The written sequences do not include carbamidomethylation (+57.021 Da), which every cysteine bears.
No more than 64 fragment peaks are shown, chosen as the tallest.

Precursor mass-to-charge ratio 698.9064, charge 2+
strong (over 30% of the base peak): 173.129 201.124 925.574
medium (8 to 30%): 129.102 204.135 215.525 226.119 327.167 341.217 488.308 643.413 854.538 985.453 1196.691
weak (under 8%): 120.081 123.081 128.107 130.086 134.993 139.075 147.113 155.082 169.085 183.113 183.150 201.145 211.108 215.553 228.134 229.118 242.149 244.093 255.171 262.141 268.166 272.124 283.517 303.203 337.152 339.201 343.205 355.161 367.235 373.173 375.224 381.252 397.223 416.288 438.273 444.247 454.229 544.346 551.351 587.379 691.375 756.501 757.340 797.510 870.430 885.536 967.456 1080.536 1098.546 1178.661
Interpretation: TVS[+27.9949]GVAGPLVILDK
Assignment confidence: 85%
Modifications: formylation on S3 | Elemental formula: C63H109N15O20 | Precursor mass error: +0.7 ppm | Explained intensity: 63% | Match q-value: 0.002 | Observed mass: 1395.798 Da
Fragment ions: 129.102: y1-H2O; 130.086: y1-NH3; 147.113: y1; 155.082: GP internal; 173.129: a2; 183.113: b2-H2O; 201.124: b2; 226.119: AGP internal; 228.134: GVA internal; 229.118: LD internal; 262.141: y2; 268.166: GPL internal; 272.124: VS[+27.9949]G internal; 339.201: AGPL internal; 355.161: b4-H2O; 367.235: GPLV internal; 373.173: b4; 375.224: y3; 454.229: b5-H2O; 488.308: y4; 587.379: y5; 797.510: y7; 854.538: y8; 925.574: y9; 1196.691: y12

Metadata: The sample originates from Brachypodium distachyon. The study looks for proteins that interact with the Brachypodium distachyon Regulator of Stress and Flowering protein (BdRFS) in healthy leaf tissue. An N-terminally His-SUMO-tagged BdRFS, truncated by its first 45 residues to make it soluble, was used as bait for co-immunoprecipitation, and the eluted proteins were identified by LC-MS/MS. Sample details: material: leaf; health: healthy; extract: co-immunoprecipitation eluate, in-gel trypsin digest. The protease used was trypsin. Recorded on Q Exactive HF. Fragments with a clear isotope pattern were recalculated as singly charged ions.